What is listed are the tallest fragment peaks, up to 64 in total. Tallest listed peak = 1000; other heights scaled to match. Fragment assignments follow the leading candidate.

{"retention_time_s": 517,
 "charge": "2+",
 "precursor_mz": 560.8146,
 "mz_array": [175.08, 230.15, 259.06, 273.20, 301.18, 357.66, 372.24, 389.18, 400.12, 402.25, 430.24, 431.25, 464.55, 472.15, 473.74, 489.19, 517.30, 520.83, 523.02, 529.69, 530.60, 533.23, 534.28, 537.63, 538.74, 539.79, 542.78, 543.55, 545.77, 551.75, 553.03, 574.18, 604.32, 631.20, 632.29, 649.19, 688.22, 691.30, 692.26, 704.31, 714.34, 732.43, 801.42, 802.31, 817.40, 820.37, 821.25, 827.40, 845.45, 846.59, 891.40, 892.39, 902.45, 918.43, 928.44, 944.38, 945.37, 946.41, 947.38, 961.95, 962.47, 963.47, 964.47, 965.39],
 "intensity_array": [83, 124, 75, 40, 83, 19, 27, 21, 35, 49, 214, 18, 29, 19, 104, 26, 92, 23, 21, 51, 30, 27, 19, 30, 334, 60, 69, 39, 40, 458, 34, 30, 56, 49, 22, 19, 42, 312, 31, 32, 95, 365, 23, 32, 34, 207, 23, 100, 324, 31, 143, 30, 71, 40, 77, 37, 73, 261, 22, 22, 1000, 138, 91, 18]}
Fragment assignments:
175.08  y1 +R
389.18  y3 +IT
604.32  y6 +GGT
691.30  y7 +S
820.37  y8 +E
301.18  b1 +(tmt)-A
430.24  b2 +E
517.30  b3 +S
732.43  b6 +GGT
845.45  b7 +I
946.41  b8 +T
259.06  y2-NH3
372.24  y3-NH3
802.31  y8-H2O
714.34  b6-H2O
827.40  b7-H2O
928.44  b8-H2O
273.20  a1
402.25  a2
489.19  a3
704.31  a6
817.40  a7
551.75  precursor-H2O 2+
431.25  b2 iso1
692.26  y7 iso1
821.25  y8 iso1
846.59  b7 iso1
947.38  b8 iso1
Suggested sequence: (tmt)-AESGGTITR
Certainty: 99%
Mods: a TMT 6/10/11-plex tag on the N-terminus | Elemental formula: C43[13C]4H82N13[15N]O17 | Calculated mass: 1119.6087 Da | Mass error: +5.3 ppm | Matched intensity: 52% | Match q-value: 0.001 | Protein: Valine--tRNA ligase (valS, Q8XCB3) | Species: Escherichia coli

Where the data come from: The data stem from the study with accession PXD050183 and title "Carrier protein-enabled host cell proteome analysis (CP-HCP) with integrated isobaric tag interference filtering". The sample comes from Escherichia coli. Sample details: strain: DH5-alpha; material: cell lysate digest; medium: LB broth. Cleavage enzyme: trypsin. Instrument = Orbitrap Fusion; fragmentation = CID. MS2 resolution: low (0.5 m/z tolerance).